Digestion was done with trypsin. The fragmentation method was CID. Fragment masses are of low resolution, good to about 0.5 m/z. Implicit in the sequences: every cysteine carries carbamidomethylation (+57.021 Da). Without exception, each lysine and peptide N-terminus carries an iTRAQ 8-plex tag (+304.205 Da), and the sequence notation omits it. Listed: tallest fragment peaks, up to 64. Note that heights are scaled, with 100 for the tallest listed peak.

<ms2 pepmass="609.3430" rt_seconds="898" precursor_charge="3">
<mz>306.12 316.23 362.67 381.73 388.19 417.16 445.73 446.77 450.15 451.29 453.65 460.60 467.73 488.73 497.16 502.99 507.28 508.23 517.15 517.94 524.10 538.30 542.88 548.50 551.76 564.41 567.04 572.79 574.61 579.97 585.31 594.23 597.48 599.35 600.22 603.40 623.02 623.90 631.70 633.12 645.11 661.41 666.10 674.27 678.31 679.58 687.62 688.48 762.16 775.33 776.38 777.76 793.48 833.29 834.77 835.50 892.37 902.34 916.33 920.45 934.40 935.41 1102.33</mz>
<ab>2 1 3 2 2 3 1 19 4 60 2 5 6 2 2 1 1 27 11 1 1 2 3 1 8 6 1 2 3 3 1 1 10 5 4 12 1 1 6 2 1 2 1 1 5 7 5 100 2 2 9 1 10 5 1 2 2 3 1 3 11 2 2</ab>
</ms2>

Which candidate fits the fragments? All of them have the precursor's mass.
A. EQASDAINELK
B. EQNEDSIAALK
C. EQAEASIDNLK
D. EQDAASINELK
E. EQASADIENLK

(C)

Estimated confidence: very high
Ions assigned: b5++ at 417.16, y1 at 451.29, b7-H2O++ at 508.23, b7++ at 517.15, y2 at 564.41, y8++ at 597.48, precursor-H2O+++ at 603.40, y3 at 678.31, b10++ at 688.48, y4-NH3 at 776.38, y4 at 793.48, b5 at 833.29, b6 at 920.45